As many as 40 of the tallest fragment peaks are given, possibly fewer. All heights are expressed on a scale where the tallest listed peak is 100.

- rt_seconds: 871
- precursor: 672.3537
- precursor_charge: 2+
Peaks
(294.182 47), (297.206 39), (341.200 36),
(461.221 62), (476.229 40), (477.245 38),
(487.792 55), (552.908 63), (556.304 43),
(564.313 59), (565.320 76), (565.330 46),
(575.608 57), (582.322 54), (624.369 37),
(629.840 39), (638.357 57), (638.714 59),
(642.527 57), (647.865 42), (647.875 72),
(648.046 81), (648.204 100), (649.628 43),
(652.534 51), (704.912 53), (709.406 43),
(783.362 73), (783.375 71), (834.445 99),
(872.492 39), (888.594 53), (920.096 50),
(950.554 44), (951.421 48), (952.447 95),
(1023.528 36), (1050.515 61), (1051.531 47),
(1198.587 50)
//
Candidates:
1. SEPSRPEPAVFK (prob. 90%)
Calculated mass: 1342.6881 Da
Mass error: +3.5 ppm
Share of listed intensity explained: 13%
Bond coverage: 4 of 11
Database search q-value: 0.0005
From protein: Thiosulfate sulfurtransferase (Tst, P52196)
Residues whose order the peaks leave open: S1-E2, P3-E7, P8-A9, F11-K12
What each peak is:
294.182 y2
476.229 b9(2+)
564.313 y10(2+)
783.362 b7
1050.515 b10

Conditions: Species: Mus musculus. Experimental condition: material: liver; extract: endogenous peptide extract. Enzyme field: none; sample not digested. Instrument | timsTOF HT.